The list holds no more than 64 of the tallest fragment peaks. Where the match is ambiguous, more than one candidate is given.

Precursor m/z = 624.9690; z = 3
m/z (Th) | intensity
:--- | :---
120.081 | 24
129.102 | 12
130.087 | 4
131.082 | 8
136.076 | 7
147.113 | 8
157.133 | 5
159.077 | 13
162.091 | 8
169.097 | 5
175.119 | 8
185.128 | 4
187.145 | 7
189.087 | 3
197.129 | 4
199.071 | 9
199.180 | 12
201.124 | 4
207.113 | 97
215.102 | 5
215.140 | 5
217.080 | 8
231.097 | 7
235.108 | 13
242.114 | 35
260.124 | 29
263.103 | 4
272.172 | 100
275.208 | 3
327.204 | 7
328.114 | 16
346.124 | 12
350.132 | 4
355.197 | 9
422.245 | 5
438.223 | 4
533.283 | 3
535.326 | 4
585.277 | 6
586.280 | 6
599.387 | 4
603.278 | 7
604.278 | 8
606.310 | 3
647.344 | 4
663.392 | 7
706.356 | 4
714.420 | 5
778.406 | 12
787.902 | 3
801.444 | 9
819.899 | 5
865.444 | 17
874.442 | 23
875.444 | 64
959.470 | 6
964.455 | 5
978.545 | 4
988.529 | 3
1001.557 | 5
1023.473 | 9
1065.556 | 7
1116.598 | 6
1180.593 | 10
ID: SFDTEIDSLSN(+0.98)QIM(+15.99)KK
Probability: 90%
Other contenders: SFDTEIDSLSNQ(+0.98)IM(+15.99)KK (10%)
Elemental formula: C79H129N19O31S; Calculated mass: 1871.8823 Da; Error: +1.6 ppm; Bond coverage: 13 of 15; Protein: ATP synthase CF0 subunit B (atpG, A0A6B7ILF6); Residues: 138-153
Peak annotations (best match):
y1	147.113
y2	275.208
y3	422.245
y4	535.326
y5	663.392
y6	778.406
y7	865.444
y8	978.545
y9	1065.556
y9^2	533.283
y10	1180.593
y11^2	647.344
y14^2	819.899
b2	235.108
b3	350.132
y1-H2O	129.102
y1-NH3	130.087
y5-CH4SO	599.387
y7-CH4SO	801.444
y9-CH4SO	1001.557
y10-CH4SO	1116.598
y14-CH4SO^2	787.902
a2	207.113
int DTE-H2O	328.114
int DTE	346.124
immonium F	120.081

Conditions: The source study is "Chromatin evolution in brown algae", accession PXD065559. Protease used: trypsin. The fragments were produced by HCD.